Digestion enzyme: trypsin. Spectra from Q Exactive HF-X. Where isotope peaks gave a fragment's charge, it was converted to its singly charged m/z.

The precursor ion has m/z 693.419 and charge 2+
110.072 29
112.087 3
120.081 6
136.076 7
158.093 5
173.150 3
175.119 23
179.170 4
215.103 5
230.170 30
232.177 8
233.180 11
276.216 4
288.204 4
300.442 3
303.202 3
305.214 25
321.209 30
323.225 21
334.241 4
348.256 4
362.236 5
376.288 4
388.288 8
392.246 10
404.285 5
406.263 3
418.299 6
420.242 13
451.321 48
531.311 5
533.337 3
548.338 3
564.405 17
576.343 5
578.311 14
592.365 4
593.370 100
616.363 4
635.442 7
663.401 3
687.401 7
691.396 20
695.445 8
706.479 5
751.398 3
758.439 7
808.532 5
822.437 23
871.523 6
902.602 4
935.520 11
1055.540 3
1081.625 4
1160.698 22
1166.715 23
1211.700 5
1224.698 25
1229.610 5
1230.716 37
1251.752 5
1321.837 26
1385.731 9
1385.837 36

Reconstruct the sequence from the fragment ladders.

Given a precursor m/z of 693.419 and a charge of 2+, the neutral mass equals 1384.823 Da.

y series read C-terminus first; origin at water plus a proton (19.018):
y1 451.321: +432.303 = K(+304.21)
y2 564.405: +113.084 = L/I
y3 695.445: +131.040 = M
y4 808.532: +113.087 = L/I
Step from the last y ion to MH+: 577.30 = maybe S + W, after taking off the terminal +304.21; order not shown

The b-ion series, read from the N-terminus, with a start of 1.007 (one proton):
b1 392.246: +391.239 = S with the terminal +304.21
b? 578.311: +186.065 = maybe W, or A + D, or E + G; order not shown
b? 691.396: +113.085 = L/I
b? 822.437: +131.041 = M
b? 935.520: +113.083 = L/I
Taking water and the last b ion from MH+ leaves 432.30 = K(+304.21)

That gives [TMTpro]-S[186.065 Da]LMLK[TMTpro]; these steps do not settle the rest. Mass does not tell L from I, so L stands for either.

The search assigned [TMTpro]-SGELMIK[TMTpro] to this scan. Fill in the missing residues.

The gap of 186.065 is GE, calculated 186.064.
Peptide mass: 1384.825 Da (calculated).

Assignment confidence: highly likely
Assigned peaks:
305.214 cleaved tag
392.246 b1
451.321 y1
564.405 y2
578.311 b3
663.401 a4
691.396 b4
695.445 y3
808.532 y4
822.437 b5
935.520 b6
1385.837 prec